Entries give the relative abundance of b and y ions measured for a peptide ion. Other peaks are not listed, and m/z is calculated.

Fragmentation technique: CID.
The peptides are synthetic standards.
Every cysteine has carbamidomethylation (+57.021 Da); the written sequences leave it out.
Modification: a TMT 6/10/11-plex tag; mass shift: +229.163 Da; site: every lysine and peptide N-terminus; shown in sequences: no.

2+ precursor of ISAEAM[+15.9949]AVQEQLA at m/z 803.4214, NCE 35
[331.198, 7] "y3"
[343.254, 7] "b1"
[430.286, 13] "b2"
[460.240, 7] "y4"
[501.323, 13] "b3"
[588.299, 40] "y5"
[630.366, 13] "b4"
[687.367, 13] "y6"
[701.403, 40] "b5"
[848.439, 20] "b6"
[919.476, 20] "b7"
[976.477, 7] "y9"
[1018.544, 100] "b8"
[1105.519, 7] "y10"
[1146.603, 27] "b9"
[1176.557, 13] "y11"
[1263.589, 13] "y12"
[1275.645, 20] "b10"

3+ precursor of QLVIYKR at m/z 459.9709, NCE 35
[175.119, 19] "y1"
[348.224, 5] "y3++"
[358.229, 16] "b1"
[404.766, 5] "y4++"
[471.313, 22] "b2"
[510.842, 22] "y6++"
[532.377, 4] "y2"
[570.381, 33] "b3"
[602.397, 100] "b6++"
[683.465, 14] "b4"
[695.440, 2] "y3"
[808.524, 3] "y4"
[846.529, 4] "b5"
[907.593, 1] "y5"

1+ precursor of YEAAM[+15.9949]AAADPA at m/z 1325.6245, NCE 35
[522.276, 2] "b2"
[593.313, 3] "b3"
[664.350, 6] "b4"
[811.386, 5] "b5"
[882.423, 7] "b6"
[953.460, 11] "b7"
[1024.497, 13] "b8"
[1139.524, 100] "b9"